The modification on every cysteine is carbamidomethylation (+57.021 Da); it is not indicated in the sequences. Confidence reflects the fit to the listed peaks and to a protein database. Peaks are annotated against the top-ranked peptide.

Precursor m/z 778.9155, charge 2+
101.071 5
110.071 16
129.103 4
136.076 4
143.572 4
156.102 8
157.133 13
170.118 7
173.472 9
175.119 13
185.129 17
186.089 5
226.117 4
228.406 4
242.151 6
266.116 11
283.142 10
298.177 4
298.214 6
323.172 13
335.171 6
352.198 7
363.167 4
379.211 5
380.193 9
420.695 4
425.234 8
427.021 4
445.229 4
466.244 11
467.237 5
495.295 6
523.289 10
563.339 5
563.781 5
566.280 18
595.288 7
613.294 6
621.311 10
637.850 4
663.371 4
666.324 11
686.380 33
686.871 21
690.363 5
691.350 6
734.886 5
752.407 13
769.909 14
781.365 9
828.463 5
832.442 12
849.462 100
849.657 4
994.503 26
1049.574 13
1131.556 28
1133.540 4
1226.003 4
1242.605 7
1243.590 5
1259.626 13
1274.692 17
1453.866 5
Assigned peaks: [(175.12, "y1"), (466.24, "y3"), (595.29, "y4"), (666.32, "y5"), (994.50, "y7"), (1131.56, "y8"), (566.28, "y8++"), (1259.63, "y9"), (185.13, "b2"), (298.21, "b3"), (563.34, "b5"), (1242.61, "y9-NH3"), (621.31, "y9-H2O++"), (734.89, "y11-NH3++"), (157.13, "a2"), (769.91, "parent-H2O++"), (379.21, "int. LQH"), (101.07, "immonium Q"), (110.07, "immonium H"), (136.08, "immonium Y")]
Ranking:
  ALLQHK(hib)NAEYQR [fairly high]
Modifications: hydroxyisobutyrylation on K6; Chemical formula: C68H109N21O21; Theoretical neutral mass: 1555.8107 Da; Precursor mass error: +3.7 ppm; Cleavages seen: 8 of 11; Precursor neutral mass: 1555.816 Da

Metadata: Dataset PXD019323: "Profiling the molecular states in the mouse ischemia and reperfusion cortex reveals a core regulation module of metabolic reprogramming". The biological material was derived from Mus musculus. Cleaved with trypsin. Instrument: Q Exactive Plus (fragmentation by HCD).